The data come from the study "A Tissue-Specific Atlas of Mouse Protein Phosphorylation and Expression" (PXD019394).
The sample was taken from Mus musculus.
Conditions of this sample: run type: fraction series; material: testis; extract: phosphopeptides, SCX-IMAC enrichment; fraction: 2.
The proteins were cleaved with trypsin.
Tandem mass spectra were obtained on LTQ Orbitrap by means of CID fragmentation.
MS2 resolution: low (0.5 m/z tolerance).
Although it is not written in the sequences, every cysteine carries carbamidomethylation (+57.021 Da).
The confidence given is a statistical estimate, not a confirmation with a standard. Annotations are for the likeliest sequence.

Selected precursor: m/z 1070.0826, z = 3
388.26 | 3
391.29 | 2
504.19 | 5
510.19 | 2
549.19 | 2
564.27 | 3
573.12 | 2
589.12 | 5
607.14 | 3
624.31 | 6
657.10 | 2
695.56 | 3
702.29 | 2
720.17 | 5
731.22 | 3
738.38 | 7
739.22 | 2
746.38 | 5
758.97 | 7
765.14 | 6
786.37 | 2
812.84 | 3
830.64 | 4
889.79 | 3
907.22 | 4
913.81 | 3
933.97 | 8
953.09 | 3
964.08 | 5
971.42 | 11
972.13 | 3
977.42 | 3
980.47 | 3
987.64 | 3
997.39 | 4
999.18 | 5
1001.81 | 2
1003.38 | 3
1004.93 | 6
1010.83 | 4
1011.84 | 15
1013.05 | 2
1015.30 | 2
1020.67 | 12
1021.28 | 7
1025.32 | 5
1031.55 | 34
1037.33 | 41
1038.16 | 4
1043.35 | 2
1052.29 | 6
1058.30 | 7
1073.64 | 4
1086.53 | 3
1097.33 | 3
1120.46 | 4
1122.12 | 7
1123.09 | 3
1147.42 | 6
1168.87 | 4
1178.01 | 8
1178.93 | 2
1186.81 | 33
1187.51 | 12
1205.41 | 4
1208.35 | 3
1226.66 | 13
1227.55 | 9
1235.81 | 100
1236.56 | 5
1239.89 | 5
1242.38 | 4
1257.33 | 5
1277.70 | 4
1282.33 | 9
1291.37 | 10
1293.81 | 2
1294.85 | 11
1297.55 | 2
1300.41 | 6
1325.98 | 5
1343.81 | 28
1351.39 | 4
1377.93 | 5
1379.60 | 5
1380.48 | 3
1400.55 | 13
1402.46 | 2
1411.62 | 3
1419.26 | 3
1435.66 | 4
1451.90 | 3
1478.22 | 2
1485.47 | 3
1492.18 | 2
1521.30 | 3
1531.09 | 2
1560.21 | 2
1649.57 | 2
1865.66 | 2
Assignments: 738.38 = b7+; 739.22 = b7+ isotope; 1011.84 = b19-H2O++; 1020.67 = b19++; 1037.33 = prec-H3PO4+++; 1097.33 = y9+; 1187.51 = y21++; 1235.81 = y22++; 1343.81 = y24++; 1400.55 = y25++
Possible peptides:
- SYSALSEPEPQSSASQS(ph)S(ph)GASEADS(ph)PRQK	0.20
- SYSALSEPEPQS(ph)SASQS(ph)SGASEADS(ph)PRQK	0.20
- SYSALSEPEPQSSAS(ph)QS(ph)SGASEADS(ph)PRQK	0.15
- SYSALSEPEPQSS(ph)ASQS(ph)SGASEADS(ph)PRQK	0.15
The peaks do not settle the modification site.